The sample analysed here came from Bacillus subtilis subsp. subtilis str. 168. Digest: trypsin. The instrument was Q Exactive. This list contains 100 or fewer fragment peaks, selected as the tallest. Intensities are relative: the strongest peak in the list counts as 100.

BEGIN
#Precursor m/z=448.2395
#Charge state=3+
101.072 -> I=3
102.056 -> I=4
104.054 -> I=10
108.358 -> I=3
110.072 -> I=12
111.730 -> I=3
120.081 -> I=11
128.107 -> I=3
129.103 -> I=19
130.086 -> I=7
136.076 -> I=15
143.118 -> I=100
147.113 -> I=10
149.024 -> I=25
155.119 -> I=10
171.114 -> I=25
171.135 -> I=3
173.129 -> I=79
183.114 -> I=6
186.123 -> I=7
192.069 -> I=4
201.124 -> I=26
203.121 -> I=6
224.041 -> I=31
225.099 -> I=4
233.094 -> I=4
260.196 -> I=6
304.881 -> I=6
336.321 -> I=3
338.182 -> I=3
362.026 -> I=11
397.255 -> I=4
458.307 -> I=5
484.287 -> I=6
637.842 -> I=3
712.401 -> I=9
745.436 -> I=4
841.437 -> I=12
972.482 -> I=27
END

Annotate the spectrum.
- y1 +K, 147.113
- y2 +L, 260.196
- y3 +H, 397.255
- y4 +S, 484.287
- y6 +DL, 712.401
- y7 +E, 841.437
- y8 +M, 972.482
- b2 +AV, 171.114
- y1-H2O, 129.103
- y1-NH3, 130.086
- a2, 143.118
- internal VT-CO, 173.129
- internal VT-H2O, 183.114
- internal VT, 201.124
- internal SH, 225.099
- internal LSH, 338.182
- imm E, 102.056
- imm M, 104.054
- imm H, 110.072

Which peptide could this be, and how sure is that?
AVTVMEDLSHLK (prob. 0.99)

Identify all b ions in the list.
b2.